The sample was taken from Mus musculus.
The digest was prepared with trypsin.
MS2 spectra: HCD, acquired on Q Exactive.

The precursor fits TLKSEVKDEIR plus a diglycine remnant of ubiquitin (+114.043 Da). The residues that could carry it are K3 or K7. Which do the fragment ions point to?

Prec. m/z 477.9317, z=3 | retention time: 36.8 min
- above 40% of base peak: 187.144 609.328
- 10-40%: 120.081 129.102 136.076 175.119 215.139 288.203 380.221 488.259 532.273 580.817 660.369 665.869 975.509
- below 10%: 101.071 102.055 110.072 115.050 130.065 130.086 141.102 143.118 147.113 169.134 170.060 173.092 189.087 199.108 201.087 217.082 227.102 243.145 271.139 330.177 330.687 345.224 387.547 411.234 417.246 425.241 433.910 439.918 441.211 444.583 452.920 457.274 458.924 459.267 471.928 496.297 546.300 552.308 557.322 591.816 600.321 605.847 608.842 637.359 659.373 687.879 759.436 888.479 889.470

The peptide is TLK[GG]SEVKDEIR, with the modification on K3. With the modification on K3 there is a fit to y8++ at 488.259, y5 at 660.369 and y8 at 975.509; with it on K7 there is not.

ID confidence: 0.99
Ions assigned:
a2 187.144
y9++ 609.328
y4 532.273
y2 288.203
y8++ 488.259
y8 975.509
y5 660.369
b2 215.139
y1 175.119
y10++ 665.869
y6++ 380.221
y6 759.436
y3 417.246
precursor-H2O+++ 471.928
y7 888.479
imm. E 102.055
y5++ 330.687
internal SE 217.082
y9-H2O++ 600.321
b3 457.274
internal K[GG]S 330.177
internal SE-CO 189.087